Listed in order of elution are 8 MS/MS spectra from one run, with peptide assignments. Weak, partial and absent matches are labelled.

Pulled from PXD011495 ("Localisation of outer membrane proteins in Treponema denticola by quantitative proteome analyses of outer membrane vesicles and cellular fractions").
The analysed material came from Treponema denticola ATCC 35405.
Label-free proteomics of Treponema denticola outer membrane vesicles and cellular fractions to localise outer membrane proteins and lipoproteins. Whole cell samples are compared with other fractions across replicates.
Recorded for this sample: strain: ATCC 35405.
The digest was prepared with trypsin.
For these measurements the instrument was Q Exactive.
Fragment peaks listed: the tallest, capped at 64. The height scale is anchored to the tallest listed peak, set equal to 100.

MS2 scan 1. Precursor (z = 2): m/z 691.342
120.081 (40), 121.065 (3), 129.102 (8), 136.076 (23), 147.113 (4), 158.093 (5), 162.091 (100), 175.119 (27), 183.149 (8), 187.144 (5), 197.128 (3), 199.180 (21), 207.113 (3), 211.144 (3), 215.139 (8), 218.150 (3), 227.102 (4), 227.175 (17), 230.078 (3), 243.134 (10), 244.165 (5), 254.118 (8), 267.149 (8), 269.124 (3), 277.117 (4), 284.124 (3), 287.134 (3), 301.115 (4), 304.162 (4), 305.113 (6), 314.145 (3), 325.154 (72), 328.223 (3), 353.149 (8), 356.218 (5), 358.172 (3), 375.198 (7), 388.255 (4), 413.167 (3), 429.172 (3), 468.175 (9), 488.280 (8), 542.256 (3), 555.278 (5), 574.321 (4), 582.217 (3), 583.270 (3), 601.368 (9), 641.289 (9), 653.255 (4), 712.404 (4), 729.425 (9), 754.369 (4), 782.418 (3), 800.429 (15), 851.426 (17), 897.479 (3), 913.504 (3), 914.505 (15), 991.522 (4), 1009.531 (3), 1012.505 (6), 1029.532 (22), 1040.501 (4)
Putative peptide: [+26.0157]-YYDNAQLLAER
Match probability: 0.90
Peak annotations:
ion	m/z
immonium Y	136.076
y1-NH3	158.093
a1	162.091
y1	175.119
internal LL-CO	199.180
internal LL	227.175
internal DN	230.078
y2-NH3	287.134
internal DNA	301.115
y2	304.162
internal NAQ	314.145
a2	325.154
b2	353.149
y3-NH3	358.172
y3	375.198
internal DNAQ	429.172
b3	468.175
y4	488.280
b4	582.217
y5	601.368
b5	653.255
y6-NH3	712.404
y6	729.425
y8-NH3	897.479
y8	914.505
y9-NH3	1012.505
y9	1029.532

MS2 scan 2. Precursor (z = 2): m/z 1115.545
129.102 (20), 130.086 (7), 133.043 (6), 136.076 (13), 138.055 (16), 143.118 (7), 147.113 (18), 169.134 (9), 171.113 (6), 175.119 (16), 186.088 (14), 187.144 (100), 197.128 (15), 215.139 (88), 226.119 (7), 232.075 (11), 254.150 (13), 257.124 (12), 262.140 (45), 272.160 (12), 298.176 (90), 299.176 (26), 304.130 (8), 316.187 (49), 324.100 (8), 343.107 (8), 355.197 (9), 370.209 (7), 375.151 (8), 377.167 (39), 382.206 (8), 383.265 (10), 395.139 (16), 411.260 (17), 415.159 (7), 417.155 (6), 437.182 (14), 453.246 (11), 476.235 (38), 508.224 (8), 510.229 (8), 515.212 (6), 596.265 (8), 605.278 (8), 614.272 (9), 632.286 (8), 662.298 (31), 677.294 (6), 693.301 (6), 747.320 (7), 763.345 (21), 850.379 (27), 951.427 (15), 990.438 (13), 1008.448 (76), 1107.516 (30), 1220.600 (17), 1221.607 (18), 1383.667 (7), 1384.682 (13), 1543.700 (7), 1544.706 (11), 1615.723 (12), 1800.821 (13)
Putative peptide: TLTIGQAC[+57.0215]YLVGTSTGEVDDK selected as M+2
Match probability: 0.98
Peak annotations:
ion	m/z
y1-H2O	129.102
y1-NH3	130.086
immonium C(cam)	133.043
immonium Y	136.076
internal IG-CO	143.118
y1	147.113
internal IG	171.113
internal GQ	186.088
a2	187.144
b2-H2O	197.128
b2	215.139
internal AC[+57.0215]	232.075
internal TIG-H2O	254.150
internal GQA	257.124
y2	262.140
internal TIG	272.160
b3-H2O	298.176
b3	316.187
internal C[+57.0215]Y	324.100
internal IGQA	370.209
internal STGE	375.151
y3	377.167
internal AC[+57.0215]Y	395.139
b4-H2O	411.260
internal GQAC[+57.0215]	417.155
internal C[+57.0215]YL	437.182
y4	476.235
internal AC[+57.0215]YL	508.224
y5	605.278
y6	662.298
y7	763.345
y8	850.379
y9	951.427
y10-H2O	990.438
y10	1008.448
y11	1107.516
y12	1220.600
y12 13C	1221.607
y13	1383.667
y14	1543.700
y14 13C	1544.706

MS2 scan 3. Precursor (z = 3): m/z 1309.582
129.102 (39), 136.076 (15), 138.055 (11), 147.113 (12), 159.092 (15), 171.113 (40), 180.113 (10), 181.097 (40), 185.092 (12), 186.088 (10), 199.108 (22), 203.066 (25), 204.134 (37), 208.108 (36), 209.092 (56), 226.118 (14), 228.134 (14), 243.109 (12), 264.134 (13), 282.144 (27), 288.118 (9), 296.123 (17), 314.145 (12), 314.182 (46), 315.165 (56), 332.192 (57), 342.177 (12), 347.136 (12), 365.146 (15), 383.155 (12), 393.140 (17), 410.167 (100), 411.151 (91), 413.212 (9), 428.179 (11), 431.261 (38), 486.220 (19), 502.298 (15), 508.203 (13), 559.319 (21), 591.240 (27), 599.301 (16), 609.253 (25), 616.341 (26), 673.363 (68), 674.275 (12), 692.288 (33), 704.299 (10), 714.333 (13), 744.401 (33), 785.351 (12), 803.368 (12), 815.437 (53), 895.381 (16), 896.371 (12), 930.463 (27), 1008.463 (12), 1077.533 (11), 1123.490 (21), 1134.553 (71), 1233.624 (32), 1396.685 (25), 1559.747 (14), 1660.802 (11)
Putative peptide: QPSDPTTGEIDMTSM[+15.9949]NWNDKTYYVGFDAAGGGAVQGK selected as M+2
Match probability: 0.40
Competing matches: QPSDPTTGEIDM[+15.9949]TSMNWNDKTYYVGFDAAGGGAVQGK selected as M+2 (0.30); QPSDPTTGEIDM[+15.9949]TSMNWN[+0.9840]DKTYYVGFDAAGGGAVQGK selected as M+1 (0.10); QPSDPTTGEIDM[+15.9949]TSMN[+0.9840]WNDKTYYVGFDAAGGGAVQGK selected as M+1 (0.10)
Peak annotations (best match):
ion	m/z
y1-H2O	129.102
immonium Y	136.076
y1	147.113
immonium W	159.092
internal AV	171.113
internal PT-H2O	181.097
internal PS	185.092
internal QG	186.088
internal PT	199.108
internal SD	203.066
y2	204.134
b2-H2O	208.108
b2-NH3	209.092
b2	226.118
internal VQ	228.134
internal AGGG	243.109
internal TGE	288.118
b3-NH3	296.123
y3-H2O	314.182
y3-NH3	315.165
y3	332.192
b4-H2O	410.167
b4-NH3	411.151
b4	428.179
y4	431.261
internal PTTGE	486.220
y5	502.298
b5-NH3	508.203
y6	559.319
internal PTTGEI	599.301
b6-NH3	609.253
y7	616.341
y8	673.363
y9	744.401
y10	815.437
b9-H2O	895.381
b9-NH3	896.371
y11	930.463
b10-H2O	1008.463
y12	1077.533
b11-H2O	1123.490
y13	1134.553
y14	1233.624
y15	1396.685
y16	1559.747
y17	1660.802

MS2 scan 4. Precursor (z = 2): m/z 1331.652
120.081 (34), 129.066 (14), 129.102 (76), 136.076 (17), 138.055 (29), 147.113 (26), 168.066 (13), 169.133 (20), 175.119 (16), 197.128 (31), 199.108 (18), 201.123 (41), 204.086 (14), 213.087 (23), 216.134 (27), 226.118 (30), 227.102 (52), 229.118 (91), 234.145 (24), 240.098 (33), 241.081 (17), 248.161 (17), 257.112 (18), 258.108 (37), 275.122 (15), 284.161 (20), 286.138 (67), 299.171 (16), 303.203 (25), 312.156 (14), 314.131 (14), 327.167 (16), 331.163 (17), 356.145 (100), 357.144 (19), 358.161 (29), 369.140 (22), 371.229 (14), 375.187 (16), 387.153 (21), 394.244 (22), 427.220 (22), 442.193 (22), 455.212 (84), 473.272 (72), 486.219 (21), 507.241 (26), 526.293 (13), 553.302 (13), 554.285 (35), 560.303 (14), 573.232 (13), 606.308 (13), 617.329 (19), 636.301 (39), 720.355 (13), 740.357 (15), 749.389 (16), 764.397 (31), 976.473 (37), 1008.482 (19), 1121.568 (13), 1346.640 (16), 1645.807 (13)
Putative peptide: VEGLPEEVVWLTANM[+15.9949]PDFGSPQTK selected as M+2
Match probability: 0.85
Competing matches: VEGLPEEVVW[+15.9949]LTANMPDFGSPQTK selected as M+2 (0.05)
Peak annotations (best match):
ion	m/z
immonium F	120.081
y1-H2O	129.102
y1	147.113
a2	201.123
b2	229.118
y2	248.161
b3	286.138
internal PQT	327.167
internal PEE	356.145
internal EEV	358.161
internal PEEV	455.212
y4	473.272
internal PEEVV	554.285
y5	560.303
y6	617.329
internal PEEVVW	740.357
y7	764.397
y9	976.473

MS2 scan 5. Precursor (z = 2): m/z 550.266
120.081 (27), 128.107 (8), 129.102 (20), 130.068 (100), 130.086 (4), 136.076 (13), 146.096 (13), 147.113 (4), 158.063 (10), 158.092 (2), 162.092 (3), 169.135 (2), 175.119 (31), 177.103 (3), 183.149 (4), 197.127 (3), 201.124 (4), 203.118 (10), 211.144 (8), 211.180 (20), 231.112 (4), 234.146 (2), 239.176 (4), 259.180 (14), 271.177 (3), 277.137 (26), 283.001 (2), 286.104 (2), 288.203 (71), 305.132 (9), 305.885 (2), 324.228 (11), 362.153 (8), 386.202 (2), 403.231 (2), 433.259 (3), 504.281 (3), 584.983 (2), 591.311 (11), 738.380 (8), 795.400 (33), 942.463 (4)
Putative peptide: [+26.0157]-MFGFSTDLR
Match probability: 0.90
Peak annotations:
ion	m/z
immonium F	120.081
a1	130.068
b1	158.063
y1-NH3	158.092
y1	175.119
y2-NH3	271.177
a2	277.137
y2	288.203
b2	305.132
b3	362.153
y3-NH3	386.202
y3	403.231
y4	504.281
y5	591.311
y6	738.380
y7	795.400
y8	942.463

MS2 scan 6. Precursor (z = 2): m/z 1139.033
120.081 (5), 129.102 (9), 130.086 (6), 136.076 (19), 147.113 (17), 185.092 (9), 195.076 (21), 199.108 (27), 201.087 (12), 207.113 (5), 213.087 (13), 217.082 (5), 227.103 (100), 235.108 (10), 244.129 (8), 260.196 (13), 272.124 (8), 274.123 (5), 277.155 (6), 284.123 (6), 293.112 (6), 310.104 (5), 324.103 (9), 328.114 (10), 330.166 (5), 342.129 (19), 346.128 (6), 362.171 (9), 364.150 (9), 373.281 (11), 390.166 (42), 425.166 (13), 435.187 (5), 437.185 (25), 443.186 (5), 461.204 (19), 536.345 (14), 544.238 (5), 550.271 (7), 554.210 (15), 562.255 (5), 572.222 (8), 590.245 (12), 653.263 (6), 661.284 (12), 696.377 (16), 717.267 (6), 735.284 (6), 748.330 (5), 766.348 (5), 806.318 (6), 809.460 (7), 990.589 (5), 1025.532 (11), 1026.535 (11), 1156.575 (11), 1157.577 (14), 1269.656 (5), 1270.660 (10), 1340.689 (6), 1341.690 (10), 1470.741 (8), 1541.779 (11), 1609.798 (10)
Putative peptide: ETDPEYAEALMSELC[+57.0215]YLIK selected as M+2
Match probability: 0.99
Peak annotations:
ion	m/z
y1-H2O	129.102
y1-NH3	130.086
immonium Y	136.076
y1	147.113
b2-H2O	213.087
y2	260.196
internal AEA	272.124
b3-H2O	328.114
internal SEL	330.166
internal DPE	342.129
b3	346.128
internal EYA	364.150
y3	373.281
internal PEY	390.166
b4-H2O	425.166
internal YAEA	435.187
internal LC[+57.0215]Y	437.185
internal PEYA	461.204
y4	536.345
internal LC[+57.0215]YL	550.271
b5-H2O	554.210
b5	572.222
internal PEYAE	590.245
internal PEYAEA	661.284
y5	696.377
b6-H2O	717.267
b6	735.284
b7	806.318
y6	809.460
y8	1025.532
y8 13C	1026.535
y9	1156.575
y9 13C	1157.577
y10	1269.656
y10 13C	1270.660
y11	1340.689
y11 13C	1341.690

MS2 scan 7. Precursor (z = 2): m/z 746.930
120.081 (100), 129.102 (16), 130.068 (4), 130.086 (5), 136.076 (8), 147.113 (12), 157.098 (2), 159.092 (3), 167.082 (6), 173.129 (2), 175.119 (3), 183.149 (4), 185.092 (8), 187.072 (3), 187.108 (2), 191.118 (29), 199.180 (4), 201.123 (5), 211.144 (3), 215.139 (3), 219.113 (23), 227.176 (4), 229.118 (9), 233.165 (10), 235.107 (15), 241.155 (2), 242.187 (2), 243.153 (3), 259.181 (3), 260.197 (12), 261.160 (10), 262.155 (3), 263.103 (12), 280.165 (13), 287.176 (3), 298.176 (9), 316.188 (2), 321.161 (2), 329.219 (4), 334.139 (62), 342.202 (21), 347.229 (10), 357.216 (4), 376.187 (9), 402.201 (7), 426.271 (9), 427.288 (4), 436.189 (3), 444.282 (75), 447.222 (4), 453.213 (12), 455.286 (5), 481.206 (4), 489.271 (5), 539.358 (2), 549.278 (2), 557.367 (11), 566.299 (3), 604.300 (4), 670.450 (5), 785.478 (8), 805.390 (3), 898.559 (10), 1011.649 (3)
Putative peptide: FADFILDILPSLK selected as M+1
Match probability: 0.99
Peak annotations:
ion	m/z
immonium F	120.081
y1-H2O	129.102
y1-NH3	130.086
y1	147.113
internal PS-CO	157.098
internal PS-H2O	167.082
internal SL-CO	173.129
internal LP-CO	183.149
internal PS	185.092
internal AD	187.072
a2	191.118
internal IL-CO	199.180
internal SL	201.123
internal LP	211.144
b2	219.113
internal IL	227.176
internal LD	229.118
internal FI-CO	233.165
internal DF-CO	235.107
y2-H2O	242.187
y2	260.197
internal FI	261.160
internal DF	263.103
internal LPS-H2O	280.165
internal LPS	298.176
y3-H2O	329.219
b3	334.139
internal ILD	342.202
y3	347.229
internal DFI	376.187
y4-H2O	426.271
y4	444.282
internal ADFI	447.222
a4	453.213
internal ILDI	455.286
b4	481.206
internal DFIL	489.271
y5-H2O	539.358
y5	557.367
y6	670.450
y7	785.478
y8	898.559
y9	1011.649

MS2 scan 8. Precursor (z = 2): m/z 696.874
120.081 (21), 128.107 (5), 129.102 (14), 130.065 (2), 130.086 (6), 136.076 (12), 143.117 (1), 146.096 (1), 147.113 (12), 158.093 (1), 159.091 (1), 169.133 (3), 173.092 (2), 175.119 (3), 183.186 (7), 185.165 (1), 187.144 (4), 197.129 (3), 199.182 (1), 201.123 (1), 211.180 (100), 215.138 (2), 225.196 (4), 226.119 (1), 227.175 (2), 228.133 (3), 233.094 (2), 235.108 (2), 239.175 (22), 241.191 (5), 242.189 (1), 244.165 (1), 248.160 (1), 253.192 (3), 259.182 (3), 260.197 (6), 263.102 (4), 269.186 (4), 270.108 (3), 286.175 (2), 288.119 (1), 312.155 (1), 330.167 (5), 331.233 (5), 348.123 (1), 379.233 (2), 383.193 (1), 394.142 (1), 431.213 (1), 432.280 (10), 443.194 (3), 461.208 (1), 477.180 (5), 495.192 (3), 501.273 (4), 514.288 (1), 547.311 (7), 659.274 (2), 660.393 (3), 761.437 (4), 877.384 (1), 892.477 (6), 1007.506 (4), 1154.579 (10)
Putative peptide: [+26.0157]-VIFDMTLDTALK
Match probability: 0.85
Peak annotations:
ion	m/z
immonium F	120.081
y1-H2O	129.102
y1-NH3	130.086
y1	147.113
internal TA	173.092
internal TL-CO	187.144
internal TL-H2O	197.129
a2	211.180
internal TL	215.138
internal MT	233.094
internal FD-CO	235.108
b2	239.175
y2	260.197
internal FD	263.102
internal DTA-H2O	270.108
internal TAL	286.175
internal DTA	288.119
internal TLD-H2O	312.155
internal TLD	330.167
y3	331.233
internal DMT	348.123
internal FDM	394.142
internal TLDT	431.213
y4	432.280
internal DMTL	461.208
internal FDMT	495.192
b4	501.273
y5	547.311
y6	660.393
y7	761.437
y8	892.477
y9	1007.506
y10	1154.579